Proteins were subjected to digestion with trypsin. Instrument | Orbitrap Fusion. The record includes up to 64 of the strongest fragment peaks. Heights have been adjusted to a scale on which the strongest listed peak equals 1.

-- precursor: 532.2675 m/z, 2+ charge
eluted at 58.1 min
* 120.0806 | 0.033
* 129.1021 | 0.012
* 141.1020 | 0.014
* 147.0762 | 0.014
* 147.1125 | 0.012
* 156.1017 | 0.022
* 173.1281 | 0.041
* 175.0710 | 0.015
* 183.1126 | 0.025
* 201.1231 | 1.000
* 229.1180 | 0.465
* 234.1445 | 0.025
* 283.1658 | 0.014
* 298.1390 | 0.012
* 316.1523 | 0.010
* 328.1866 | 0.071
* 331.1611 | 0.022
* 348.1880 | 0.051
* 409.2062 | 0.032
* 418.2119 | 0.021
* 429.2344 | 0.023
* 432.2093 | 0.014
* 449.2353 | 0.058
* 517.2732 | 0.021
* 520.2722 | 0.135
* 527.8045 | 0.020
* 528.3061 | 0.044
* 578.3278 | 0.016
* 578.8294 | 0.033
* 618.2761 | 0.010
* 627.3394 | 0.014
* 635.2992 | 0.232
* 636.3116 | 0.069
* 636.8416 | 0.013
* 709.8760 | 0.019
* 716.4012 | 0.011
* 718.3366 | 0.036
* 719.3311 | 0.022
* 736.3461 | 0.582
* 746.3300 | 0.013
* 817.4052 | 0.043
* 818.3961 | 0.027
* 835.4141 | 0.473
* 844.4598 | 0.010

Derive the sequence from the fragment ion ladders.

The 2+ precursor ion, m/z 532.2675, has neutral mass 1062.520 Da.

y series | from C-terminus | start H2O + H+ (19.018):
y1 147.1125: +128.0947 = K
y2 234.1445: +87.0320 = S
y3 348.1880: +114.0435 = N
y4 449.2353: +101.0473 = T
y5 520.2722: +71.0369 = A
y6 635.2992: +115.0270 = D
y7 736.3461: +101.0469 = T
y8 835.4141: +99.0680 = V
Spacing between the final y ion and MH+: 228.11 = tentatively D + L/I, or E + V, order unknown

b ladder, starting at 1.007 for a proton, read from the N-terminus:
b2 229.1180: +228.1107 = tentatively D + L/I, or E + V, or M + P, order unknown
b3 328.1866: +99.0686 = V
b4 429.2344: +101.0478 = T

Combined: [228.1107 Da]VTDATNSK. These steps give only the mass of each gap.

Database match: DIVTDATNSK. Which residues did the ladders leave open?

Gap 228.1107 -> DI (228.111)
Calculated mass 1062.519 Da; observed 1062.520 Da.

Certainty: 99%
Peaks accounted for: 201.1231 -> a2; 736.3461 -> y7; 835.4141 -> y8; 229.1180 -> b2; 635.2992 -> y6; 520.2722 -> y5; 328.1866 -> b3; 449.2353 -> y4; 348.1880 -> y3; 817.4052 -> y8-H2O; 718.3366 -> y7-H2O; 409.2062 -> y8-H2O^2; 818.3961 -> y8-NH3; 234.1445 -> y2; 429.2344 -> b4; 331.1611 -> y3-NH3; 418.2119 -> y8^2; 432.2093 -> y4-NH3; 129.1021 -> y1-H2O; 298.1390 -> int VTD-H2O; 147.1125 -> y1; 618.2761 -> y6-NH3; 316.1523 -> int VTD